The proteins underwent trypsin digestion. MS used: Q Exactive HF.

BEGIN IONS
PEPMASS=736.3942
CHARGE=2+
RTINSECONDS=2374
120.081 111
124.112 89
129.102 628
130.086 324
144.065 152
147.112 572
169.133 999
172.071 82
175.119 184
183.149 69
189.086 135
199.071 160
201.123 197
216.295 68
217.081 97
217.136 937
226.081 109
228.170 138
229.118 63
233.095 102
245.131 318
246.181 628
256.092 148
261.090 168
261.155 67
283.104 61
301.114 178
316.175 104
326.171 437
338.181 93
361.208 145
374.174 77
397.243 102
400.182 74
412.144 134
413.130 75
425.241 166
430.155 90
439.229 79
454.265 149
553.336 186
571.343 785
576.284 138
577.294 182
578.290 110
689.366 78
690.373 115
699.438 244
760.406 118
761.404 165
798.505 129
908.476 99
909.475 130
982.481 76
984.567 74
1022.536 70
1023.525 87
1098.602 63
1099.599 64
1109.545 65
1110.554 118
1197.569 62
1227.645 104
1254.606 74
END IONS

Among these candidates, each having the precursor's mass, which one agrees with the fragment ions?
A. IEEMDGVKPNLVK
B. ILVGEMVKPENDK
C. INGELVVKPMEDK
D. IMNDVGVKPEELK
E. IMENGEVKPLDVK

E

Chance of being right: 99%
Marked peaks: 217.136: a(2)+; 571.343: y(5)+; 246.181: y(2)+; 129.102: y(1)-H2O+; 147.112: y(1)+; 326.171: int PLD; 130.086: y(1)-NH3+; 245.131: b(2)+; 699.438: y(6)+; 553.336: y(5)-H2O+; 301.114: int ENG; 425.241: int PLDV; 454.265: int EVKP; 361.208: y(3)+; 228.170: y(2)-H2O+; 798.505: y(7)+; 1227.645: y(11)+; 430.155: int ENGE; 374.174: b(3)+; 400.182: int NGEV; 984.567: y(9)+; 1099.599: y(10)+ iso1; 1098.602: y(10)+; 283.104: int ENG-H2O
Looks chimeric with: DTGSSNFALHTYR [z=2] - 175.119: y(1)+; 217.081: b(2)+; 338.181: y(2)+; 439.229: y(3)+; 576.284: y(4)+; 689.366: y(5)+; 760.406: y(6)+